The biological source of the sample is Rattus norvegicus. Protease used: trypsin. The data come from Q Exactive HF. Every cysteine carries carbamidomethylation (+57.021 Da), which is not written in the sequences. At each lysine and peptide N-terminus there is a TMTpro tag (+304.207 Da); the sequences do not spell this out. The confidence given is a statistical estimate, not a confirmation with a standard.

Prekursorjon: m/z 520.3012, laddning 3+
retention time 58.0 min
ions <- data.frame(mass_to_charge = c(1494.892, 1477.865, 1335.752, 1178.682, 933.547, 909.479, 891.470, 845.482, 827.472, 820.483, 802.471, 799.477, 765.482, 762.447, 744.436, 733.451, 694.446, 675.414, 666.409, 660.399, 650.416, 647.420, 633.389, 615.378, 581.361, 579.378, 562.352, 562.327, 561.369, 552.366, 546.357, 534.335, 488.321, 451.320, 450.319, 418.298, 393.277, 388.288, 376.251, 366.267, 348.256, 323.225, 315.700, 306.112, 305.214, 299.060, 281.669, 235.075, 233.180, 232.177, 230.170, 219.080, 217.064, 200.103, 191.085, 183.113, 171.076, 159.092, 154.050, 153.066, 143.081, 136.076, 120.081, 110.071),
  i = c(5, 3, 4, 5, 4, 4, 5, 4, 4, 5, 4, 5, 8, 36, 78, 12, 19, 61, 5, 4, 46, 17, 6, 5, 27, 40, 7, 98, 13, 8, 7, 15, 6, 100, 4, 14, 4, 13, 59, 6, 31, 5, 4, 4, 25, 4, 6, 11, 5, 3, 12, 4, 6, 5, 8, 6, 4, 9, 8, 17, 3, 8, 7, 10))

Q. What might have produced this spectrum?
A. AWLSM(ox)AQK - very high, 99%

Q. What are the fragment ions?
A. 159.092 (imm. W) | 191.085 (internal M(ox)A-CO) | 200.103 (internal AQ) | 217.064 (internal SM(ox)-H2O) | 219.080 (internal M(ox)A) | 235.075 (internal SM(ox)) | 305.214 (cleaved tag) | 306.112 (internal SM(ox)A) | 348.256 (a1) | 376.251 (b1) | 451.320 (y1) | 534.335 (a2) | 561.369 (y2-H2O) | 562.327 (b2) | 562.352 (y2-NH3) | 579.378 (y2) | 633.389 (y3-NH3) | 647.420 (a3) | 650.416 (y3) | 675.414 (b3) | 733.451 (y4-CH4SO) | 744.436 (b4-H2O) | 762.447 (b4) | 820.483 (y5-CH4SO) | 845.482 (b5-CH4SO) | 891.470 (b5-H2O) | 909.479 (b5)

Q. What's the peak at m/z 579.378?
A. m/z 579.378 is labelled y2, which refers to the last 2 residues (QK), charge 1+.